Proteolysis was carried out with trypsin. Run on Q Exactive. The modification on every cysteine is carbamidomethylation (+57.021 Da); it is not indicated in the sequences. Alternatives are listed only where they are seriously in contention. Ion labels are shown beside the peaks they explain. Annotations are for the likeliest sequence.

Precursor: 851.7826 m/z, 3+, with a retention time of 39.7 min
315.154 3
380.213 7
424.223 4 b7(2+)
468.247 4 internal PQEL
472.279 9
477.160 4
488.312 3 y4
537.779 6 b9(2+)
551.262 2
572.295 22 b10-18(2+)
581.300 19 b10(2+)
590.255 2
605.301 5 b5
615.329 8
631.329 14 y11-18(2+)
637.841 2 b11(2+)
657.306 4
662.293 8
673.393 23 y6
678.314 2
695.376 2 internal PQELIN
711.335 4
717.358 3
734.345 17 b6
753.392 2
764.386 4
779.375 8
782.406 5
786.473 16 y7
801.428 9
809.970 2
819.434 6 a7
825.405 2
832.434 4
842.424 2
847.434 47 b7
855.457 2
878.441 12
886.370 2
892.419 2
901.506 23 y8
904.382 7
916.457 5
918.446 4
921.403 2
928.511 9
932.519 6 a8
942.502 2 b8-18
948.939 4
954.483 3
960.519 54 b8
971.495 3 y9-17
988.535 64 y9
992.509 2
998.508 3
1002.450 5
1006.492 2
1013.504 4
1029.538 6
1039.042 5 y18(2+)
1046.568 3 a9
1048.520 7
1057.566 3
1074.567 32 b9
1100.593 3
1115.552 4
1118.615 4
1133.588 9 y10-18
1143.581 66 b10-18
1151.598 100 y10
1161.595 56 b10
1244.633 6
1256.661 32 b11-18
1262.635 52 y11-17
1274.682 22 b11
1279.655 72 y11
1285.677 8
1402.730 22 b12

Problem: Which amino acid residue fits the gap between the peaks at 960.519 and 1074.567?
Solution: Subtraction gives 114.048, which matches the residue mass of asparagine (N) (114.043).

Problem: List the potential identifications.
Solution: IEHPQELINSIQYSDLANEVLK (confidence 99%)

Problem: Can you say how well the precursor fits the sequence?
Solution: Theoretical m/z = 851.7780, thus error = +5.4 ppm.

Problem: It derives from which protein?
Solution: (thale cress) hypothetical protein (AT9943_LOCUS17149, A0A7G2F241), residues 743 to 764 (not unique: other genes encoding it, 8).

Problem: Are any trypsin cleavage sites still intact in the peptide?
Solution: No site was missed.